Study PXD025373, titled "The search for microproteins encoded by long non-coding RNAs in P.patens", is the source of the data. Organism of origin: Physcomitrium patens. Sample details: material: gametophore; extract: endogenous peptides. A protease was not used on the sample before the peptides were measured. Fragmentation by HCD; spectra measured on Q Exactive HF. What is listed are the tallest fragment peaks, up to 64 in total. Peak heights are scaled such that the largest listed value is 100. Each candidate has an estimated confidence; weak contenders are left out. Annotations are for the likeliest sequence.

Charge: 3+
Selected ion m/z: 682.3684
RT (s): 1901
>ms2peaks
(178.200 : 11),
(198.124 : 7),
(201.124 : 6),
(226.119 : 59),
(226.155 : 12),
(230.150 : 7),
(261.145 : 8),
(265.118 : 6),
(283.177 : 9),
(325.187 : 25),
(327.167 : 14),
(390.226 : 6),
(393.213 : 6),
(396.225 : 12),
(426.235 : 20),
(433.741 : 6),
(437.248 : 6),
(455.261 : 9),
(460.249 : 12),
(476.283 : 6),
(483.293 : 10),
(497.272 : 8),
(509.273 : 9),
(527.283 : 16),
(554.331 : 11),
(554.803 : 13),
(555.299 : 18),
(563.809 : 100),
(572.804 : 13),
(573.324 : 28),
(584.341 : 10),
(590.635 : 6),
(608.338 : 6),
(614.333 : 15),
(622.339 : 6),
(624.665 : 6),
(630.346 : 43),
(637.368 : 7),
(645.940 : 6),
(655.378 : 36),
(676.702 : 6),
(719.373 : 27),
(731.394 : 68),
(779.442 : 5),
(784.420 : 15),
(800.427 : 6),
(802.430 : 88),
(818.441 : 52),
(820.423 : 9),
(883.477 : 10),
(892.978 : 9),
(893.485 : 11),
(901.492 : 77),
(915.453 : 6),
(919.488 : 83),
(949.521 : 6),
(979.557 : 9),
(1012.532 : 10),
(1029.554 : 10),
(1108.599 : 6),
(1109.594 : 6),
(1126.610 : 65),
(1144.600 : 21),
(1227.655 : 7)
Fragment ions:
m/z 261.145: y2
m/z 573.324: y5
m/z 630.346: y6
m/z 731.394: y7
m/z 802.430: y8
m/z 901.492: y9
m/z 1029.554: y10
m/z 1126.610: y11
m/z 563.809: y11++
m/z 1227.655: y12
m/z 614.333: y12++
m/z 265.118: b2
m/z 393.213: b3
m/z 719.373: b7
m/z 818.441: b8
m/z 919.488: b9
m/z 460.249: b9++
m/z 1144.600: b11
m/z 572.804: b11++
m/z 622.339: b12++
m/z 892.978: b18++
m/z 949.521: b19++
m/z 784.420: y8-H2O
m/z 1012.532: y10-NH3
m/z 1108.599: y11-H2O
m/z 1109.594: y11-NH3
m/z 554.803: y11-H2O++
m/z 555.299: y11-NH3++
m/z 800.427: b8-H2O
m/z 198.124: int PQ-CO
m/z 201.124: int VT
m/z 226.119: int PQ
m/z 226.155: int KP
m/z 230.150: int TK
m/z 283.177: int GPK
m/z 325.187: int PQV
m/z 327.167: int TPQ
m/z 396.225: int PQVA
m/z 426.235: int VTPQ
m/z 497.272: int PQVAT
m/z 527.283: int PASAVT
m/z 893.485: b18++ 13C
Likeliest peptide: YTKPASAVTPQVATGPKSLE
Confidence: very strong, 99%
Error: -0.3 ppm
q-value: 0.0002
Protein: Ferredoxin--NADP reductase, chloroplastic (LOC112272760, A0A2K1IXW5)
Observed mass: 2044.083 Da
Order taken from the database: Y1-T2, P4-A7, P16-S18